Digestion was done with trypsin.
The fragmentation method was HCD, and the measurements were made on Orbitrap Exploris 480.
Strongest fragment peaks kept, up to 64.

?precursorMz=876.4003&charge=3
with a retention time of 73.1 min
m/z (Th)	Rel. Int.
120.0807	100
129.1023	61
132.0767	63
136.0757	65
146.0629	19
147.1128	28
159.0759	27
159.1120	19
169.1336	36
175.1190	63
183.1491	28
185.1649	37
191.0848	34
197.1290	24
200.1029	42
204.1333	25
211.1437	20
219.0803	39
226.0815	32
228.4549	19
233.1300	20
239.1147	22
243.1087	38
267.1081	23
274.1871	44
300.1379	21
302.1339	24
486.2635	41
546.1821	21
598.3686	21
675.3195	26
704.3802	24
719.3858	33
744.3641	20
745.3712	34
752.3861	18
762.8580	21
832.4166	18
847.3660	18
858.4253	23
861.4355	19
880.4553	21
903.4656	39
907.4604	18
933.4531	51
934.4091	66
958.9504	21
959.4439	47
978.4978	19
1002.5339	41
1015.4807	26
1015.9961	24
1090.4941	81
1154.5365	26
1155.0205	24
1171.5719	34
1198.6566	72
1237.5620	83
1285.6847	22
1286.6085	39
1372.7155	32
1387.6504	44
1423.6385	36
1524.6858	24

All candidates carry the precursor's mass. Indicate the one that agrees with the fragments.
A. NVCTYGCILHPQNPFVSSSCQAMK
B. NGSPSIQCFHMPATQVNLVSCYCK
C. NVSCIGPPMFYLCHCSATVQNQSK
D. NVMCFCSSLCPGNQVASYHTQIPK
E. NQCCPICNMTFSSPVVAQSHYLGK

Choice E, NQCCPICNMTFSSPVVAQSHYLGK. b and y ion matches: 1 for A, 2 for B, 1 for C, 1 for D and 13 for E.

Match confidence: almost certain, 99%
Matched peaks:
* 120.0807 = immonium F
* 129.1023 = y1-H2O
* 136.0757 = immonium Y
* 147.1128 = y1
* 159.1120 = y3^2
* 204.1333 = y2
* 226.0815 = b2-NH3
* 243.1087 = b2
* 546.1821 = b5
* 704.3802 = y6
* 832.4166 = y7
* 903.4656 = y8
* 933.4531 = y17^2
* 1002.5339 = y9
* 1198.6566 = y11
* 1285.6847 = y12
* 1372.7155 = y13